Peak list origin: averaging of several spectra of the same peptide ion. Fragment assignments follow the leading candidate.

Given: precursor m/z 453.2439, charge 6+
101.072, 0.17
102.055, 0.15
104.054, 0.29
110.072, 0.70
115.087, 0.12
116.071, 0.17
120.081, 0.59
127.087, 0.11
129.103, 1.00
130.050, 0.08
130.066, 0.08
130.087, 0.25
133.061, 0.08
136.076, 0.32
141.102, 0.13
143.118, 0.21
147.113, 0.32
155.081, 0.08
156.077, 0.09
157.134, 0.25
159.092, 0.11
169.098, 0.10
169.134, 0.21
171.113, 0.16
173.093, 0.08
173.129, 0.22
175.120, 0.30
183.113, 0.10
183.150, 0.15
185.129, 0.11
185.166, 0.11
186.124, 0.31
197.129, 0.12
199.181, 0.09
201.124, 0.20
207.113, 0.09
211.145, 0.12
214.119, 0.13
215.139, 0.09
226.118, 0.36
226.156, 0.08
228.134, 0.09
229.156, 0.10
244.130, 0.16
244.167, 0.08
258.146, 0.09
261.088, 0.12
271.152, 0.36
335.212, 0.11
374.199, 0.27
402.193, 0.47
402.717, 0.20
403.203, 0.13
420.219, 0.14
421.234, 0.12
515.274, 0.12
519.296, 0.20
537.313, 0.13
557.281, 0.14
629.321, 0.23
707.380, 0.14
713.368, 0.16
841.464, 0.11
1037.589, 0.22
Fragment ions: 175.120 = y1 +R, 420.219 = y4 +TGS, 557.281 = y5 +H, 713.368 = y7 +GV, 841.464 = y8 +K, 421.234 = y8++, 1037.589 = y10 +PV, 519.296 = y10++, 271.152 = b2 +RN, 136.076 = b2++, 402.193 = b3 +M, 515.274 = b4 +I, 258.146 = b4++, 629.321 = b5 +N, 374.199 = a3, 101.072 = imm(Q), 104.054 = imm(M), 110.072 = imm(H), 403.203 = b3 isotope
ID: RNMINVALNN(+0.98)GTLQHPVKGVHTGSR, probability 0.70 or RNMINVALN(+0.98)NGTLQHPVKGVHTGSR, probability 0.20
Taxon: Escherichia coli

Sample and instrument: The analysed material came from Escherichia coli. Fragmented using HCD.